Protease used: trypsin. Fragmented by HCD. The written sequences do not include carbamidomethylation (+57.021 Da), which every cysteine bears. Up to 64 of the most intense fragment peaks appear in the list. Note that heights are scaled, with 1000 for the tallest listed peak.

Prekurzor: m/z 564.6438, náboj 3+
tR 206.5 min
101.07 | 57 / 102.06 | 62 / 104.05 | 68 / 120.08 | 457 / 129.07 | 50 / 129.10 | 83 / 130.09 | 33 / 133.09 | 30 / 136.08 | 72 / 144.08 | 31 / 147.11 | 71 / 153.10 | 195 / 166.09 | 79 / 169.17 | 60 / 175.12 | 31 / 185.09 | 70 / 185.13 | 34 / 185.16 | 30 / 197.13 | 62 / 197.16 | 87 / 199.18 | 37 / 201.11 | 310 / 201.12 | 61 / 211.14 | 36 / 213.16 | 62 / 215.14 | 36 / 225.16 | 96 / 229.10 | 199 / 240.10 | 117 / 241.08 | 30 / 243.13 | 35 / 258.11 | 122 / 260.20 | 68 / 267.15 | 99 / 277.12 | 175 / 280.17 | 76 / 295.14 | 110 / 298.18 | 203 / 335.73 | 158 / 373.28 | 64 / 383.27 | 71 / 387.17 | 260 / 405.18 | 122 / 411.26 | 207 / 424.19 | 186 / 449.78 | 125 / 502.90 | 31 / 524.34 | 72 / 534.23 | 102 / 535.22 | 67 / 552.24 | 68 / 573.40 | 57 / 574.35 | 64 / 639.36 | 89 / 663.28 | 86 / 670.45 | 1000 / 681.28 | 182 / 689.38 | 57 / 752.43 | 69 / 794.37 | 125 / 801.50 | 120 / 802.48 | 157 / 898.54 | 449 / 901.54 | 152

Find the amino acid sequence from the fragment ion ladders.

At charge 3+, a precursor m/z of 564.6438 gives a neutral mass of 1690.910 Da.

y series, read from the C-terminus, starting from water plus a proton (19.018):
y1 147.11: +128.09 = K
y2 260.20: +113.09 = L/I
y3 373.28: +113.08 = L/I
y5 573.40: +200.12 = a gap that may be L/I + S, or T + V (this step gives no order)
y6 670.45: +97.05 = P
y7 801.50: +131.05 = M
y8 898.54: +97.04 = P
Intact peptide (MH+) less the final y ion: 793.38 = residues not identified by this step

b series, reading in from the N-terminus, initial value a proton (1.007):
b2 258.11: +257.10 = a gap that may be A + W, or C(+57.02) + P, or E + Q (this step gives no order)
b3 405.18: +147.07 = F
b4 552.24: +147.06 = F
b5 681.28: +129.04 = E
b6 794.37: +113.09 = L/I

These steps get as far as {257.10}FFELPMP{200.12}LLK, leaving the gaps open. L stands for leucine or isoleucine, which have the same mass.

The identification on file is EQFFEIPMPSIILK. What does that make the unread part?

EQ accounts for the 257.10 gap (calc. 257.101).
SI accounts for the 200.12 gap (calc. 200.116).
Calculated mass 1690.900 Da; observed 1690.910 Da.

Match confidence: 0.99
Peak annotations:
670.45  y6
120.08  imm F
898.54  y8
201.11  internal-PM-CO
387.17  b3-H2O
411.26  internal-PSII
298.18  internal-PSI
229.10  internal-PM
424.19  internal-FFE
681.28  b5
277.12  internal-FE
335.73  y6 2+
449.78  y8 2+
794.37  b6
405.18  b3
258.11  b2
801.50  y7
240.10  b2-H2O
295.14  internal-FF
534.23  b4-H2O
267.15  internal-FF-CO
639.36  internal-PMPSII
663.28  b5-H2O
129.10  y1-H2O
280.17  internal-PSI-H2O
524.34  internal-PSIIL
147.11  y1
185.09  internal-PS
104.05  imm M
552.24  b4
260.20  y2
535.22  b4-NH3
373.28  y3
102.06  a1
201.12  internal-SI
573.40  y5
101.07  imm Q
211.14  internal-IP
215.14  internal-EI-CO
243.13  internal-EI
130.09  y1-NH3
241.08  b2-NH3